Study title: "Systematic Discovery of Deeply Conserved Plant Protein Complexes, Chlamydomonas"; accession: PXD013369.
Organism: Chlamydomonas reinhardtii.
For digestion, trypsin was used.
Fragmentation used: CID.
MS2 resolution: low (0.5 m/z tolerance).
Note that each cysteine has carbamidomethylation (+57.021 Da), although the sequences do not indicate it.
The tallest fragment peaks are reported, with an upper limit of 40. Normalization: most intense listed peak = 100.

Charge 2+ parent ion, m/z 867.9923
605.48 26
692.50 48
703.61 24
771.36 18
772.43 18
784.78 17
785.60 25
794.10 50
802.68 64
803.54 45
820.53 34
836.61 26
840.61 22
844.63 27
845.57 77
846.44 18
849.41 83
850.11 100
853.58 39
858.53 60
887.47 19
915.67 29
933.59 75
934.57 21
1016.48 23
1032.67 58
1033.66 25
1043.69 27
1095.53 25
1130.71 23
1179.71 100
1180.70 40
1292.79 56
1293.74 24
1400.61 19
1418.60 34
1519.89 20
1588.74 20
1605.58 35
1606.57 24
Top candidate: SKNILFVIQSPDVFK
Chance of being right: 99%
Close rivals: none
Chemical formula: C82H131N19O22
Explained intensity: 51%
Bonds covered: 8 of 14
From protein: NAC-A/B domain-containing protein (CHLRE_15g635600v5, A0A2K3CWF7)
Organism: Chlamydomonas reinhardtii
Stretches of unproven order: S1-K2, N3-I4, P11-K15
Peaks accounted for: y5 (605.48); y6 (692.50); b6 or y12++ (703.61); b7-NH3 (785.60); b7 (802.68); y7 (820.53); p-H2O++ (858.53); b8 (915.67); y8 (933.59); y8 M+1 (934.57); y9 (1032.67); y9 M+1 (1033.66); b9 (1043.69); b10 (1130.71); y10 (1179.71); y10 M+1 (1180.70); y11 (1292.79); y11 M+1 (1293.74); y13 (1519.89)